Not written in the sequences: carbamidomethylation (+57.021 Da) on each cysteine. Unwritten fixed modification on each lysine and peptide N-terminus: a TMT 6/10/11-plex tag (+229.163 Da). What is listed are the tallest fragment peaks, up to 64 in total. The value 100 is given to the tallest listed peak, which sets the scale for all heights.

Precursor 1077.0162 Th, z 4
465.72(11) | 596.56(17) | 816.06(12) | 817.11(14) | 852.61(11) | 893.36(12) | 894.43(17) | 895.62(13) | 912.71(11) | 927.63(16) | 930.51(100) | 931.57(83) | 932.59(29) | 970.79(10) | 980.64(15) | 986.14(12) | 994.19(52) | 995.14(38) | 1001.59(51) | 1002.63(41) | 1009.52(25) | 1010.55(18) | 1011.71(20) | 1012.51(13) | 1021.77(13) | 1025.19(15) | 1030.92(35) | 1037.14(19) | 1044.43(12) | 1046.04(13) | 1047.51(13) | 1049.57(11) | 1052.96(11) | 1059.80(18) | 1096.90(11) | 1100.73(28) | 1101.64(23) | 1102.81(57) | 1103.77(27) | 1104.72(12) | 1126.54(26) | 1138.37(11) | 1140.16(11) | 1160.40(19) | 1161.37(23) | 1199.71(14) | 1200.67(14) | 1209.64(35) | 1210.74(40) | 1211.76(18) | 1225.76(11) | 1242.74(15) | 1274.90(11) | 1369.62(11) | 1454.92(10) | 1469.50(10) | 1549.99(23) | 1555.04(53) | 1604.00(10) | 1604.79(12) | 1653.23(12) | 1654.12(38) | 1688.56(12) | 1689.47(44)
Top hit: DAYGNCVTVCNM(ox)ENLDPLGIHTGESIVVAPSQTLNDR
Reliability: 90%
Runners-up: nothing close
Precursor error: +0.1 ppm
Share of listed intensity explained: 39%
Backbone bonds with an ion: 11 of 36
Organism: Homo sapiens
Measured neutral mass: 4304.036 Da
Order not shown by the fragments: D1-V7, T8-V9, N11-M12, E13-L15, P17-I20, H21-I26, P30-R37
Explained peaks: 816.06 (b12^2) | 893.36 (b6-NH3) | 912.71 (y17^2) | 930.51 (y8) | 994.19 (b15^2) | 1001.59 (y9) | 1002.63 (y9 M+1) | 1009.52 (b7) | 1010.55 (b7 M+1) | 1100.73 (y10) | 1101.64 (y10 M+1) | 1102.81 (y21^2) | 1160.40 (y22^2) | 1199.71 (y11) | 1209.64 (b9) | 1369.62 (b10) | 1688.56 (b29^2) | 1689.47 (y31-H2O^2)

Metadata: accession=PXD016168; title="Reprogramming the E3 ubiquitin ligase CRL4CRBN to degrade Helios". The specimen is from Homo sapiens. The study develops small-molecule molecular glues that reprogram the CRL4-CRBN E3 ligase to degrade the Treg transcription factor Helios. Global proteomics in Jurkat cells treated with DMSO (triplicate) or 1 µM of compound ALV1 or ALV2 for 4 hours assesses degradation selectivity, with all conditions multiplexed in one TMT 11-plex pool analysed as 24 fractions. Experimental condition: run type: fraction series; strain: Jurkat; material: cells; health: T-cell acute lymphoblastic leukemia cell line; time: 4 hours; tmt channels: vehicle (DMSO) x3, ALV1 1 µM, ALV2 1 µM; fraction: 21. The digesting enzyme was trypsin. MS2 spectra: CID, acquired on Orbitrap Fusion Lumos. The fragment scans are low resolution (about ±0.5 m/z).